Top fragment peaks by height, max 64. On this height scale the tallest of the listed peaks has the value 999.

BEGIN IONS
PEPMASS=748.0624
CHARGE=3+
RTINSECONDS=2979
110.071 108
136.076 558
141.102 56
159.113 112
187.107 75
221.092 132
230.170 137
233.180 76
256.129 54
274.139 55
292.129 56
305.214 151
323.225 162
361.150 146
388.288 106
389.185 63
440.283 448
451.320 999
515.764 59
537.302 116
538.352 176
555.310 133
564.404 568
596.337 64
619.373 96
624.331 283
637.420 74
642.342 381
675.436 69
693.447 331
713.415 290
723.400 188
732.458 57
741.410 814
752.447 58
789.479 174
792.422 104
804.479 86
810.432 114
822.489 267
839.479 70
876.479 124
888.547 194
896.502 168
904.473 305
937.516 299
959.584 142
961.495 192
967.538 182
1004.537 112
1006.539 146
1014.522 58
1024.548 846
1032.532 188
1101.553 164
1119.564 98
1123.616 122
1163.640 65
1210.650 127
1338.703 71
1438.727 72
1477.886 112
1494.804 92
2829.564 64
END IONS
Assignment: (tmtpro)-YSSVYGASVSDEELK(tmtpro)
Confidence: 99%
Modifications: a TMTpro tag on the N-terminus and a TMTpro tag on K15; Monoisotopic mass: 2241.1662 Da; Bonds covered: 13 of 14; Residues whose order the peaks leave open: Y1-S2
Peak labels: [(136.076, "Imm-Y"), (159.113, "internal-SV-CO"), (187.107, "internal-SV"), (221.092, "internal-YG"), (256.129, "internal-SSV-H2O"), (274.139, "internal-SSV"), (292.129, "internal-YGA"), (305.214, "intact tag"), (440.283, "a1"), (451.320, "y1"), (537.302, "b2-H2O"), (555.310, "b2"), (564.404, "y2"), (624.331, "b3-H2O"), (642.342, "b3"), (675.436, "y3-H2O"), (693.447, "y3"), (713.415, "a4"), (723.400, "b4-H2O"), (741.410, "b4"), (804.479, "y4-H2O"), (822.489, "y4"), (876.479, "a5"), (904.473, "b5"), (937.516, "y5"), (961.495, "b6"), (1004.537, "a7"), (1006.539, "y6-H2O"), (1014.522, "b7-H2O"), (1024.548, "y6"), (1032.532, "b7"), (1101.553, "b8-H2O"), (1119.564, "b8"), (1123.616, "y7"), (1210.650, "y8"), (1338.703, "y10")]

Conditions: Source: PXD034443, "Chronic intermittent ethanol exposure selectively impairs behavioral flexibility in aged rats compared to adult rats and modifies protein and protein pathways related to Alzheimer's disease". Material from Rattus norvegicus was analysed. The sample: material: hippocampus; time: aged (70 weeks old at start); tmt mix: ethanol gavage and water gavage rats; fraction: 23. For digestion, trypsin was used. The mass spectrometer was Q Exactive HF.